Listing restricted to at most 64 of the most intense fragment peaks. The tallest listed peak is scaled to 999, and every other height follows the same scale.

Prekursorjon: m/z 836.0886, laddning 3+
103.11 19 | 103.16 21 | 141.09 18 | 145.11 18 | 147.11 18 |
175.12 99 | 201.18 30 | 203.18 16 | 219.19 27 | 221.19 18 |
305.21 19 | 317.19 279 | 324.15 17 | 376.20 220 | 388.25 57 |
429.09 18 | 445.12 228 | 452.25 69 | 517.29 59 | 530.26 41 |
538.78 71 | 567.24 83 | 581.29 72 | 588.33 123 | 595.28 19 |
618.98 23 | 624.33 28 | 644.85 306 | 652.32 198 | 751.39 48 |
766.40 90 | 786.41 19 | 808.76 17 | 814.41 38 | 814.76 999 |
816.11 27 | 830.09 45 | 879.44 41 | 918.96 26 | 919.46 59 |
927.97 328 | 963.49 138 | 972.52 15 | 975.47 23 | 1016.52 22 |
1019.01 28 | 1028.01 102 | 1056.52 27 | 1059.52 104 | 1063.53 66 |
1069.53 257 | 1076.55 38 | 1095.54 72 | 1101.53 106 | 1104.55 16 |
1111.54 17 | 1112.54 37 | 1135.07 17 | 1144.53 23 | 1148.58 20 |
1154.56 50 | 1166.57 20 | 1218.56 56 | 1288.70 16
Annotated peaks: p-CH4SO+++ at 814.76, y17++ at 927.97, y11++ at 644.85, y3+ at 317.19, y6++ at 376.20, b3+ at 652.32, y18++ at 963.49, b3-CH4SO+ at 588.33, y9-NH3+ at 1059.52, y19++ at 1028.01, y1+ at 175.12, y14++ at 766.40, internal PPEGAD at 567.24, b17++ at 1095.54, b2+ at 581.29, y9++ at 538.78, b1+ at 452.25, b2-CH4SO+ at 517.29, y17-NH3++ at 919.46, b9+ at 1218.56, b9-CH4SO+ at 1154.56, y6+ at 751.39, p-H2O+++ at 830.09, y9-NH3++ at 530.26, y16++ at 879.44, y9+ at 1076.55, a3+ at 624.33, y19-H2O++ at 1019.01, y17-H2O++ at 918.96, b6+ at 975.47, y17+++ at 618.98, b19++ at 1166.57, y5+ at 595.28, intact tag at 305.21, internal PPE at 324.15, y11+ at 1288.70
Putative peptide: (+304.21)-M(+15.99)EAPPEGADLVPLDRYDAAR
Match confidence: 0.99
PTMs: an iTRAQ 8-plex tag on the N-terminus and oxidation on M1
Formula: C101[13C]7H172N29[15N]O36S
Bond coverage: 11 of 19
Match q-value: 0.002
Protein: Calmodulin-regulated spectrin-associated protein 1 (Camsap1, D3Z8E6)
Position in protein: 16-35

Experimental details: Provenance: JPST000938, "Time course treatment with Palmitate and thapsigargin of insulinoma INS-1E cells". Derived from Rattus rattus. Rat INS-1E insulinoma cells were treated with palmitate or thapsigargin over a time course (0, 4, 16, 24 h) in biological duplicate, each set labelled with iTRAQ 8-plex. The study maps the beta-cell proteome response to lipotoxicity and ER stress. The sample: material: INS-1E insulinoma cells; strain: INS-1E. Digestion of the proteins employed trypsin. Instrument: LTQ Orbitrap Velos, HCD.